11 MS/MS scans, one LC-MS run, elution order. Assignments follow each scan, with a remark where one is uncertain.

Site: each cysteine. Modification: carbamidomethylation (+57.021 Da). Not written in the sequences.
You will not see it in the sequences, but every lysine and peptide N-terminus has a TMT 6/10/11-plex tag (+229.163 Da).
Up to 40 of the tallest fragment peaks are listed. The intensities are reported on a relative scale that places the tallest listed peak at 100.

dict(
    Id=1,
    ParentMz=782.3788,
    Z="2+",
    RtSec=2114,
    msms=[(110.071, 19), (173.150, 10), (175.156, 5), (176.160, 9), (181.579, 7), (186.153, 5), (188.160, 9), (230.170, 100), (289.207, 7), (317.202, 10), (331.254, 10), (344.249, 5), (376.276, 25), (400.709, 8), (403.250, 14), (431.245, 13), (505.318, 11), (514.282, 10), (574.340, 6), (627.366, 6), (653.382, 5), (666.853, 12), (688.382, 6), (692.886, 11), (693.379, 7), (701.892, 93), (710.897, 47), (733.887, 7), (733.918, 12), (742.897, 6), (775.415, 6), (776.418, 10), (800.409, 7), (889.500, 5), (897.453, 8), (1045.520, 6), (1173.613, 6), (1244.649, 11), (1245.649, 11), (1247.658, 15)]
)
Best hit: SNM(ox)LSNS(ph)EK (prob. 90%) or SNM(ox)LS(ph)NSEK (prob. 10%)
The fragments leave the site open.
Theoretical neutral mass: 1562.7417 Da; Error: +0.8 ppm; Order not shown by the fragments: M3-S7
Interpreted peaks, taking the likeliest candidate: 230.170 tag ion, 289.207 a1+, 317.202 b1+, 376.276 y1+, 403.250 a2+, 431.245 b2+, 505.318 y2+, 514.282 b3-CH4SO+, 574.340 y3-H3PO4+, 627.366 b4-CH4SO+, 688.382 y4-H3PO4+, 775.415 y5-H3PO4+

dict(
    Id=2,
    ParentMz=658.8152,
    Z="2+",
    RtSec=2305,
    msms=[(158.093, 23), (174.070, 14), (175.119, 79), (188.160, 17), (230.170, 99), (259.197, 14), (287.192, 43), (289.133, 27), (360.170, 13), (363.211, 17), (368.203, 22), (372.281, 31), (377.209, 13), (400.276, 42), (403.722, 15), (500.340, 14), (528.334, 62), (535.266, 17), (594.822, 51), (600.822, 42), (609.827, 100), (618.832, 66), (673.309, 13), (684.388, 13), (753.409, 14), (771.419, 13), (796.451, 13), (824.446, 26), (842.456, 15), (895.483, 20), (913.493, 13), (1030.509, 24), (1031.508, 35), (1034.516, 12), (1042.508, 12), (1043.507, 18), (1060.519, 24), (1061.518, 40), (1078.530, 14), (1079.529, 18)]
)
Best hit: GLQSS(ph)SAAMR (prob. 75%) or GLQS(ph)SSAAMR (prob. 20%)
The fragments leave the site open.
Interpreted peaks, taking the likeliest candidate: 158.093 y1-NH3+, 175.119 y1+, 230.170 tag ion, 259.197 a1+, 287.192 b1+, 289.133 y2-NH3+, 360.170 y3-NH3+, 372.281 a2+, 400.276 b2+, 500.340 a3+, 528.334 b3+, 535.266 y5+, 609.827 p-H3PO4++, 684.388 b5-H3PO4+, 771.419 b6-H3PO4+, 842.456 b7-H3PO4+, 913.493 b8-H3PO4+

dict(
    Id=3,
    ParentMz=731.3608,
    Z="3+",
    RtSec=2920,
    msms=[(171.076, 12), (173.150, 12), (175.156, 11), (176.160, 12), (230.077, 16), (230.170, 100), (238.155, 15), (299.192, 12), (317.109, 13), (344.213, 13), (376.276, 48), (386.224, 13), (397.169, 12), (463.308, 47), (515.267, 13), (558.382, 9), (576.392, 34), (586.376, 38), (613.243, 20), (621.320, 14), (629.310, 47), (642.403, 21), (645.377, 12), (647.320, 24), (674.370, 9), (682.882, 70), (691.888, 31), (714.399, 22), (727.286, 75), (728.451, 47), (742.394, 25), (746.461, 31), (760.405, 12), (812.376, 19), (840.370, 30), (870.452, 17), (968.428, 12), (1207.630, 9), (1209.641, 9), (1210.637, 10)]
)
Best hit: S(ph)SENIQSNNVSM(ox)ISK (prob. 95%) or SS(ph)ENIQSNNVSM(ox)ISK (prob. 5%)
The fragments leave the site open.
Theoretical neutral mass: 2191.0598 Da; Error: +0.4 ppm; Order not shown by the fragments: S2-E3, S7-M12
Interpreted peaks, taking the likeliest candidate: 230.170 tag ion, 376.276 y1+, 386.224 b2-H3PO4+, 397.169 b1+, 463.308 y2+, 515.267 b3-H3PO4+, 558.382 y3-H2O+, 576.392 y3+, 613.243 b3+, 629.310 b4-H3PO4+, 727.286 b4+, 742.394 b5-H3PO4+, 746.461 y5-CH4SO+, 812.376 a5+, 840.370 b5+, 870.452 b6-H3PO4+, 968.428 b6+, 1207.630 y9-NH3+

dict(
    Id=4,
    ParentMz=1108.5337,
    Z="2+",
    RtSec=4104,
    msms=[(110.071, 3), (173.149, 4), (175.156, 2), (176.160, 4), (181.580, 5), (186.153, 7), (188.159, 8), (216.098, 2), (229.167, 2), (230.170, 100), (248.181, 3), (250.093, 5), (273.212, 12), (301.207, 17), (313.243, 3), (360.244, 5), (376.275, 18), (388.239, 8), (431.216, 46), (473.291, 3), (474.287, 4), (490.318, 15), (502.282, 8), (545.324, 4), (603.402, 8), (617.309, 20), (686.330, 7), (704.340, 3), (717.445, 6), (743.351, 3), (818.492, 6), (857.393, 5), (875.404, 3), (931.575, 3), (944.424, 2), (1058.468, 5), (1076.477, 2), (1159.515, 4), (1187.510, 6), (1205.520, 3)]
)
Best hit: ASNDSGNS(ph)NELTNLNK (prob. 90%) or ASNDS(ph)GNSNELTNLNK (prob. 5%)
The fragments leave the site open.
Theoretical neutral mass: 2215.0524 Da; Error: +0.2 ppm; Order not shown by the fragments: G6-N7, S8-E10
Interpreted peaks, taking the likeliest candidate: 216.098 internal TN, 230.170 tag ion, 273.212 a1+, 301.207 b1+, 360.244 a2+, 376.275 y1+, 388.239 b2+, 473.291 y2-NH3+, 474.287 a3+, 490.318 y2+, 502.282 b3+, 603.402 y3+, 617.309 b4+, 686.330 b5-H2O+, 704.340 b5+, 717.445 y4+, 743.351 b6-H2O+, 818.492 y5+, 857.393 b7-H2O+, 875.404 b7+, 931.575 y6+, 944.424 b8-H3PO4+, 1058.468 b9-H3PO4+, 1187.510 b10-H3PO4+

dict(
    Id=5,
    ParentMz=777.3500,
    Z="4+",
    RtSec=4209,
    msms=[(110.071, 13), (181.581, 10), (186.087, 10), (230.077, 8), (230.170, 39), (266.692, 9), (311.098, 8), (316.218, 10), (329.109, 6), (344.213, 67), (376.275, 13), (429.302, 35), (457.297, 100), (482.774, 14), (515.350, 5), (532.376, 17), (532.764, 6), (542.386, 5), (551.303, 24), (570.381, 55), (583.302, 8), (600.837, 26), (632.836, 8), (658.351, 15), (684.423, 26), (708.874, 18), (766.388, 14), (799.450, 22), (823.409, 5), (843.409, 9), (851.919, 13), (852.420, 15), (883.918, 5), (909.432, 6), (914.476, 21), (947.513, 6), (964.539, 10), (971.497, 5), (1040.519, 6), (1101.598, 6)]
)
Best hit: NILNDDGS(ph)SDGNDTDVHSM(ox)FDRK (prob. 65%) or NILNDDGSS(ph)DGNDTDVHSM(ox)FDRK (prob. 30%)
The fragments leave the site open.
Interpreted peaks, taking the likeliest candidate: 110.071 imm H, 230.077 internal ND, 230.170 tag ion, 266.692 y2++, 316.218 a1+, 344.213 b1+, 376.275 y1+, 429.302 a2+, 457.297 b2+, 515.350 y2-NH3+, 532.376 y2+, 542.386 a3+, 551.303 y7-CH4SO++, 570.381 b3+, 583.302 y7++, 600.837 y8-CH4SO++, 632.836 y8++, 684.423 b4+, 799.450 b5+, 851.919 y13-CH4SO++, 852.420 y13-CH4SO++ isotope, 883.918 y13++, 914.476 b6+, 964.539 y6-CH4SO+, 971.497 b7+, 1040.519 b8-H3PO4+, 1101.598 y7-CH4SO+

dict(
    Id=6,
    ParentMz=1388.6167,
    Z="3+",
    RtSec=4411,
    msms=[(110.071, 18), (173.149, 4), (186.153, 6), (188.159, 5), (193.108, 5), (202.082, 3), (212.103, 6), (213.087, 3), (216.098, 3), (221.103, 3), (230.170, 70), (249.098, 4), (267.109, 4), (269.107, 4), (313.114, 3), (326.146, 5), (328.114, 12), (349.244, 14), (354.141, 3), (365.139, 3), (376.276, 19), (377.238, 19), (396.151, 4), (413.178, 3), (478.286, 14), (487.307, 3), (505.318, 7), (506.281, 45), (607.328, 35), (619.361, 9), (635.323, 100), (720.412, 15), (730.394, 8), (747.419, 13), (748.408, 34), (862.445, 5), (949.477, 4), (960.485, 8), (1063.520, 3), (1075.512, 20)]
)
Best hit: FEEIPDDPNNSLDNTENSEHMNTNNNSDQNEK (prob. 90%)
Theoretical neutral mass: 4162.8300 Da; Error: -0.4 ppm; Order not shown by the fragments: P5-D6, P8-N25
Interpreted peaks: 110.071 imm H, 202.082 internal NS, 212.103 internal PN, 213.087 internal PD, 216.098 internal NT, 230.170 tag ion, 249.098 internal EH-H2O, 267.109 internal EH, 269.107 internal HM, 326.146 internal PNN, 328.114 internal PDD, 349.244 a1+, 354.141 internal SEH, 376.276 y1+, 377.238 b1+, 413.178 internal PNNS, 478.286 a2+, 487.307 y2-H2O+, 505.318 y2+, 506.281 b2+, 607.328 a3+, 619.361 y3+, 635.323 b3+, 720.412 a4+, 730.394 b4-H2O+, 747.419 y4+, 748.408 b4+, 862.445 y5+, 949.477 y6+, 960.485 b6+, 1063.520 y7+, 1075.512 b7+

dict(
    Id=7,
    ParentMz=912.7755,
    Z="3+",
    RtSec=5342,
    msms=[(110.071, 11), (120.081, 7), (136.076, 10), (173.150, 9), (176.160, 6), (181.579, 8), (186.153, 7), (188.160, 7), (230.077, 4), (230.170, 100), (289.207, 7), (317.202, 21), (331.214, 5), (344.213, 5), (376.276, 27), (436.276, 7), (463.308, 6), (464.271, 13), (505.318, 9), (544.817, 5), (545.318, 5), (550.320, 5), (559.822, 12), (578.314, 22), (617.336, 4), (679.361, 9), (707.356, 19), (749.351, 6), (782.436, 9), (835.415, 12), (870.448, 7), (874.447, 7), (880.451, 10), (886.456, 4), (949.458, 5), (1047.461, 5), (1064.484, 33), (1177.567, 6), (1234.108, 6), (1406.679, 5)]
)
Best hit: SFNEQNDILDDTS(ph)LSSREK (prob. 30%) or SFNEQNDILDDT(ph)SLSSREK (prob. 25%) or SFNEQNDILDDTSLSS(ph)REK (prob. 20%) or SFNEQNDILDDTSLS(ph)SREK (prob. 20%)
The fragments leave the site open.
Interpreted peaks, taking the likeliest candidate: 120.081 imm F, 230.077 internal ND, 230.170 tag ion, 289.207 a1+, 317.202 b1+, 331.214 y3++, 376.276 y1+, 436.276 a2+, 464.271 b2+, 505.318 y2+, 550.320 a3+, 559.822 y8-H3PO4++, 578.314 b3+, 617.336 y9-H3PO4++, 679.361 a4+, 707.356 b4+, 835.415 b5+, 949.458 b6+, 1047.461 b7-NH3+, 1064.484 b7+, 1177.567 b8+

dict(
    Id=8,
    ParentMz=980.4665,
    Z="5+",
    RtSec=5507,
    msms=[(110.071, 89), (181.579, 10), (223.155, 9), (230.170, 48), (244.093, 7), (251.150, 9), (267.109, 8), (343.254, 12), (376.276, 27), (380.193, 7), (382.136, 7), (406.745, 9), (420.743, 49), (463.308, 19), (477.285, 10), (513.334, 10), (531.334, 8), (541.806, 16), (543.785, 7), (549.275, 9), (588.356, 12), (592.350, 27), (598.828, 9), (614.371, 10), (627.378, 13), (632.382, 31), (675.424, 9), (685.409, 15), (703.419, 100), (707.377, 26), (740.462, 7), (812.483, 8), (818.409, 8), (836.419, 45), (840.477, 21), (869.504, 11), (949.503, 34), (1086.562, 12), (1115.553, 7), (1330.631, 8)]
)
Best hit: ITSTAHLENNTNNQGNGKDEYAS(ph)DTLLQDEHLEDESK (prob. 35%) or ITSTAHLENNTNNQGNGKDEYASDT(ph)LLQDEHLEDESK (prob. 20%) or ITSTAHLENNT(ph)NNQGNGKDEYASDTLLQDEHLEDESK (prob. 20%) or ITSTAHLENNTNNQGNGKDEY(ph)ASDTLLQDEHLEDESK (prob. 10%)
The fragments leave the site open.
Interpreted peaks, taking the likeliest candidate: 110.071 imm H, 223.155 y2-H2O++, 230.170 tag ion, 244.093 internal EN, 251.150 internal HL, 267.109 internal EH, 343.254 b1+, 376.276 y1+, 380.193 internal HLE, 382.136 internal DEH, 420.743 b6++, 463.308 y2+, 477.285 b7++, 531.334 b3+, 541.806 b8++, 543.785 y7++, 592.350 y3+, 598.828 b9++, 614.371 b4-H2O+, 632.382 b4+, 675.424 a5+, 685.409 b5-H2O+, 703.419 b5+, 707.377 y4+, 812.483 a6+, 818.409 y5-H2O+, 836.419 y5+, 840.477 b6+, 949.503 y6+, 1086.562 y7+, 1330.631 y9+

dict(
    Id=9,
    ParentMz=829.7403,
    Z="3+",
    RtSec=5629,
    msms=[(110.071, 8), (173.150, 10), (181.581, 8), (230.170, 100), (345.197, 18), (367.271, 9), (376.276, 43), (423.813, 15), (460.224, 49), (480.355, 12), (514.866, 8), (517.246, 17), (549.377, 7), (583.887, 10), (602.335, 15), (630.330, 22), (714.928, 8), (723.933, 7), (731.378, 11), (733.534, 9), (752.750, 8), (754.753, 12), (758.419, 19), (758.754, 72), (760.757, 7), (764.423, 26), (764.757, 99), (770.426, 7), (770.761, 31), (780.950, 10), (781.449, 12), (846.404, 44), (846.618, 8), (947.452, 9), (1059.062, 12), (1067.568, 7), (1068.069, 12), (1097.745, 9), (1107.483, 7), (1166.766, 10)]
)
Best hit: DDGLTDTCSS(ph)S(ph)ILKK (prob. 60%) or DDGLTDTCS(ph)SS(ph)ILKK (prob. 30%) or DDGLTDTCS(ph)S(ph)SILKK (prob. 5%)
The fragments leave the site open.
Interpreted peaks, taking the likeliest candidate: 230.170 tag ion, 345.197 b1+, 367.271 y2++, 376.276 y1+, 423.813 y3++, 460.224 b2+, 480.355 y4++, 514.866 y5-H3PO4++, 517.246 b3+, 602.335 a4+, 630.330 b4+, 731.378 b5+, 733.534 y2+, 846.404 b6+, 846.618 y3+, 947.452 b7+, 1107.483 b8+

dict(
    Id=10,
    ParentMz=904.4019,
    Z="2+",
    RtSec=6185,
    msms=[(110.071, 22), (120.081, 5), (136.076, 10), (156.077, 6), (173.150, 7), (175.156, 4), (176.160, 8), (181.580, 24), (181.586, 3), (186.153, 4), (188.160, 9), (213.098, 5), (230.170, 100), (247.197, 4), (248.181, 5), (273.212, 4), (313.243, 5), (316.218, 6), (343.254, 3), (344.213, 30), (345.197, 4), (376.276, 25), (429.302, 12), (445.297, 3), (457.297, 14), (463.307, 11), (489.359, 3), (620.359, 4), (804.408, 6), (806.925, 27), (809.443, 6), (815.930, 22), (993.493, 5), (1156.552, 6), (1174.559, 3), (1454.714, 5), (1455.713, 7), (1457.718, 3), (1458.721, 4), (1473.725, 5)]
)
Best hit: NIYS(ph)DS(ph)FESK (prob. 90%) or NIYS(ph)DSFES(ph)K (prob. 10%)
The fragments leave the site open.
Theoretical neutral mass: 1806.7884 Da; Error: +0.5 ppm; Order not shown by the fragments: S4-E8
Interpreted peaks, taking the likeliest candidate: 120.081 imm F, 136.076 imm Y, 230.170 tag ion, 316.218 a1+, 344.213 b1+, 376.276 y1+, 429.302 a2+, 445.297 y2-H2O+, 457.297 b2+, 463.307 y2+, 620.359 b3+, 804.408 b5-H3PO4+

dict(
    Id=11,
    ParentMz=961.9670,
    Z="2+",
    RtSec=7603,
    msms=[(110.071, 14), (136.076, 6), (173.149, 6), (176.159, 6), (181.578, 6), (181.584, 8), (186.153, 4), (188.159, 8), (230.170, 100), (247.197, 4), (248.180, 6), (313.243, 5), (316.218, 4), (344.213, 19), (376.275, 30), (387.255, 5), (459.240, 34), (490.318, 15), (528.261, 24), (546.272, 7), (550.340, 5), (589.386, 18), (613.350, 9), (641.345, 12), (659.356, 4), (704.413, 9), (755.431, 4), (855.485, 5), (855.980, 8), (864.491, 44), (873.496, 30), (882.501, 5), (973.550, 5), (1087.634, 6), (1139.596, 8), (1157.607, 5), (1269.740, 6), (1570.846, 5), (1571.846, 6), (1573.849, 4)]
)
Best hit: NDS(ph)IIS(ph)SLDVNK (prob. 50%) or NDS(ph)IISS(ph)LDVNK (prob. 30%) or NDSIIS(ph)S(ph)LDVNK (prob. 15%)
The fragments leave the site open.
Interpreted peaks, taking the likeliest candidate: 230.170 tag ion, 316.218 a1+, 344.213 b1+, 376.275 y1+, 459.240 b2+, 490.318 y2+, 528.261 b3-H3PO4+, 589.386 y3+, 641.345 b4-H3PO4+, 704.413 y4+, 973.550 y7-H3PO4+

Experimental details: The specimen is from Plasmodium falciparum 3D7. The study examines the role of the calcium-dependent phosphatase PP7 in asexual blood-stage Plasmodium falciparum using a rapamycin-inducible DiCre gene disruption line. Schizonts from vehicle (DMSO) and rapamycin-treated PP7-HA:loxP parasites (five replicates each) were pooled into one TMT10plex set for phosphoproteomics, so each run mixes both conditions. Experimental condition: strain: 3D7 DiCre PP7-HA:loxP; material: schizonts (saponin-lysed parasite pellet); medium: RPMI 1640 with Albumax II in human erythrocytes; extract: SMOAC phosphopeptide enrichment, basic reversed-phase fractionation; tmt channels: vehicle (DMSO) vs rapamycin-induced PP7 disruption, 5 each; fraction: fraction 4. Enzymatic digestion was performed using trypsin. How were the spectra acquired? On Orbitrap Eclipse, using HCD.